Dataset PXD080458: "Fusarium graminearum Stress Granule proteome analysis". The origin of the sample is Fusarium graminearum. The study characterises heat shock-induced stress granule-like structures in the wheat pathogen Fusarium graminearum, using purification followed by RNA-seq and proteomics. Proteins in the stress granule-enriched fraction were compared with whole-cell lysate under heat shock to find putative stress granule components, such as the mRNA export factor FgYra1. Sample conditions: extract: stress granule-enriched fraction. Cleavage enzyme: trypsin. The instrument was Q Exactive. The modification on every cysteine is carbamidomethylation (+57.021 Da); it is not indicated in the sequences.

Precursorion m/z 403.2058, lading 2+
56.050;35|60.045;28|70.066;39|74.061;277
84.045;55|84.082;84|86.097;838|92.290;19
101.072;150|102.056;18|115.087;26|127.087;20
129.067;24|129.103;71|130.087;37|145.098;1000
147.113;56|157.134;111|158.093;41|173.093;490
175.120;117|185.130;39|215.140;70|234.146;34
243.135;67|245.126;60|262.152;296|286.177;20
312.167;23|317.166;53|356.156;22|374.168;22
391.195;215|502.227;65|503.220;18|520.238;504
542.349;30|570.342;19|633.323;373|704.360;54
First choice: TAIEESR 99%
PTMs: none | Chemical formula: C32H56N10O14 | Theoretical neutral mass: 804.3977 Da | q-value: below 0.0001 | Neutral mass: 804.397 Da | Order taken from the database: none
Assignments: {"y_1": 175.12, "y_2": 262.15, "y_3": 391.20, "y_4": 520.24, "y_5": 633.32, "y_5(2+)": 317.17, "y_6": 704.36, "b_2": 173.09, "b_3": 286.18, "y_1-NH3": 158.09, "y_2-NH3": 245.13, "y_3-NH3": 374.17, "y_4-H2O": 502.23, "a_1": 74.06, "a_2": 145.10, "internal-AI-CO": 157.13, "internal-AI": 185.13, "internal-IE-CO": 215.14, "internal-IE": 243.14, "imm(S)": 60.05, "imm(E-H2O)": 84.05, "imm(L/I)": 86.10, "imm(E)": 102.06}